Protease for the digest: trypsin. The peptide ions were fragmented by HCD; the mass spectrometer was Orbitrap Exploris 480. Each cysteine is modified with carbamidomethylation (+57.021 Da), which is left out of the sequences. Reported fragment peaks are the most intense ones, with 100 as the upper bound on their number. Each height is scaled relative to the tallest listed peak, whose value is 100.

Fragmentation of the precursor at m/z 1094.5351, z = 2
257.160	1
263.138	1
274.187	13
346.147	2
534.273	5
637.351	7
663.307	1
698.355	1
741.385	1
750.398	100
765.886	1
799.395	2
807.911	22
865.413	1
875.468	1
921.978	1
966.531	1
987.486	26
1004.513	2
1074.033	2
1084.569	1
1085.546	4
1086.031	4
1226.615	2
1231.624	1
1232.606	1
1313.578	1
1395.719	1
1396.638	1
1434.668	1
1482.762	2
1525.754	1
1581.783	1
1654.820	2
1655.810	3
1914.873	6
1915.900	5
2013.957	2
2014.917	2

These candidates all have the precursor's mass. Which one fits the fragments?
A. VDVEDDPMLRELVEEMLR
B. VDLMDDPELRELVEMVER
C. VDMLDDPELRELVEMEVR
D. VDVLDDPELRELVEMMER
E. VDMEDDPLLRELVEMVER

Candidate C: VDMLDDPELRELVEMEVR.

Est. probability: 99%
Fragment assignments: 274.187 y(2); 534.273 y(4); 663.307 y(5); 875.468 y(7); 1004.513 y(8); 637.351 y(10)^2; 750.398 y(12)^2; 807.911 y(13)^2; 865.413 y(14)^2; 921.978 y(15)^2; 987.486 y(16)^2; 346.147 b(3); 1525.754 b(13); 1654.820 b(14); 1914.873 b(16); 2013.957 b(17); 257.160 y(2)-17; 1482.762 y(12)-17; 741.385 y(12)-18^2; 799.395 y(13)-17^2; 1085.546 precursor-18^2; 1086.031 precursor-17^2; 1655.810 b(14) M+1